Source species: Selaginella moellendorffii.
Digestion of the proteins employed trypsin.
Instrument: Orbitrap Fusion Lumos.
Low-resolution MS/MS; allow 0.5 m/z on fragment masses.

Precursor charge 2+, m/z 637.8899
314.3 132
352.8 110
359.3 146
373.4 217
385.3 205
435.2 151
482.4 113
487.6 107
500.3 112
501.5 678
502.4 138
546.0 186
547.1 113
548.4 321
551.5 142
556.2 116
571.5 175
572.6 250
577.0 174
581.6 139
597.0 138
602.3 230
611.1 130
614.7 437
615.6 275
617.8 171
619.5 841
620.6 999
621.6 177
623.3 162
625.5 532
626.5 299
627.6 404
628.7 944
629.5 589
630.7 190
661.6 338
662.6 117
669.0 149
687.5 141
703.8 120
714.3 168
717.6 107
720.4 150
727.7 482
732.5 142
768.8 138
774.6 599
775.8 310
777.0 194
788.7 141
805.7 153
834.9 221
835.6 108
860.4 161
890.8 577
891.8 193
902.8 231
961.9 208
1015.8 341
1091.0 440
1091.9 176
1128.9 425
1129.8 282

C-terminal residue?
K (lysine).

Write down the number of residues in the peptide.
The peptide is 11 residues long.

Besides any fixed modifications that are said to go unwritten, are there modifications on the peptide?
None to report.

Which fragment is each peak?
y3 +ILK 373.4; y4 +Q 501.5; y5 +I 614.7; y6 +L 727.7; y7 +Y 890.8; y8 +A 961.9; y9 +E 1091.0; y9++ 546.0; b3 +AIE 314.3; b4 +A 385.3; b5 +Y 548.4; b6 +L 661.6; b7 +I 774.6; b8 +Q 902.8; b9 +I 1015.8; b10 +L 1128.9; p-H2O++ 628.7; y4 isotope 502.4; b6 isotope 662.6; b7 isotope 775.8; y7 isotope 891.8; y9 isotope 1091.9; b10 isotope 1129.8

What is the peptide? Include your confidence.
AIEAYLIQILK
Confidence: 99%